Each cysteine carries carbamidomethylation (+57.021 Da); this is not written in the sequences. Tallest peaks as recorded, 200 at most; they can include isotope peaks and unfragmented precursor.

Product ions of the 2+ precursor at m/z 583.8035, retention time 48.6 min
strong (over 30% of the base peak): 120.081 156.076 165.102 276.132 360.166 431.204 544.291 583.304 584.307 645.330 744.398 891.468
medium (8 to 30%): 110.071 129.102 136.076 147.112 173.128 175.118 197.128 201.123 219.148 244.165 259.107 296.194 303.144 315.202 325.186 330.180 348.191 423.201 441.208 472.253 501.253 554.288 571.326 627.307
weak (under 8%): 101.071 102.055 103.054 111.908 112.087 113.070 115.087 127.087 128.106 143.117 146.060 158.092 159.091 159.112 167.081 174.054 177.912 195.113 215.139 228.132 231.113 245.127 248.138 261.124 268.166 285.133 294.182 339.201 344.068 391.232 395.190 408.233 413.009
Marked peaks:
| m/z | ion |
|---|---|
| 101.071 | immonium Q |
| 110.071 | immonium H |
| 120.081 | immonium F |
| 156.076 | y1 |
| 173.128 | internal VT-28 |
| 197.128 | internal TL-18 |
| 201.123 | internal VT |
| 215.139 | internal TL |
| 248.138 | a2 |
| 259.107 | b2-17 |
| 276.132 | b2 |
| 285.133 | y2-18 |
| 303.144 | y2 |
| 330.180 | internal FVT-18 |
| 348.191 | internal FVT |
| 360.166 | y3 |
| 423.201 | b3 |
| 431.204 | y4 |
| 501.253 | y9-18^2 |
| 544.291 | y5 |
| 645.330 | y6 |
| 744.398 | y7 |
| 891.468 | y8 |
ID: FQFVTLAGFH
Est. probability: 99%
PTMs: none | Backbone bonds with an ion: 8 of 9 | Protein: Isocitrate lyase (PPAR00522_LOCUS6381, A0A7S0YDB3) | Protein positions: 105-114

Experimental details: Sampled organism(s): Polytomella sp. SAG 198.80. The study asks which metabolic pathways let the non-photosynthetic green alga Polytomella sp. assimilate butyrate, a volatile fatty acid found in dark fermentation effluents. Cells were grown on acetate or butyrate at 1 gC/L, sampled in exponential phase and compared by label-free quantitative proteomics, with three biological replicates per carbon source. Conditions of this sample: strain: SAG 198.80; material: cells; medium: HBP medium with butyrate (1 gC/L); time: exponential growth phase. The peptides result from digestion with trypsin. What were the spectra measured on? Q Exactive HF.